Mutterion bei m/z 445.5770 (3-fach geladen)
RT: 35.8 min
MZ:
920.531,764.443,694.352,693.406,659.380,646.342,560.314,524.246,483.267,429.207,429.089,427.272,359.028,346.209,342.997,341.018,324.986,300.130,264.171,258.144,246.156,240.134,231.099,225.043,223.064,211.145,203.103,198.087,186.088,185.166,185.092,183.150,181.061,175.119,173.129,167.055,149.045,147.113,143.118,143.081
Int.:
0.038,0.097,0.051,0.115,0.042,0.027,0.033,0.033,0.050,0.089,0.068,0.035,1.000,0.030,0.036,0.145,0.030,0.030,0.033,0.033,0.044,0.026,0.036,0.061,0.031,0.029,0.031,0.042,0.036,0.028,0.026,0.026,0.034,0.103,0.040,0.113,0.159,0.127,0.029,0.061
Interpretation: AASGQGVAPLHAQK - near certain
Mods: none
Chemical formula: C57H95N19O18
Calculated monoisotopic mass: 1333.7102 Da
Intensity explained: 18%
Bonds covered: 7 of 13
Assignments: y(1) at 147.113, y(3) at 346.209, y(4) at 483.267, y(6) at 693.406, y(7) at 764.443, y(9) at 920.531, b(2) at 143.081, y(2)-NH3 at 258.144

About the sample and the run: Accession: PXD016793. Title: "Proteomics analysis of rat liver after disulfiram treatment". Material from Rattus norvegicus was analysed. Sample conditions: strain: Sprague-Dawley; material: liver; treatment: disulfiram; dose: 100 mg/kg body weight; medium: standard diet; time: 12 weeks. Peptides were generated by digestion with trypsin. Precursors were fragmented using HCD; instrument: Q Exactive.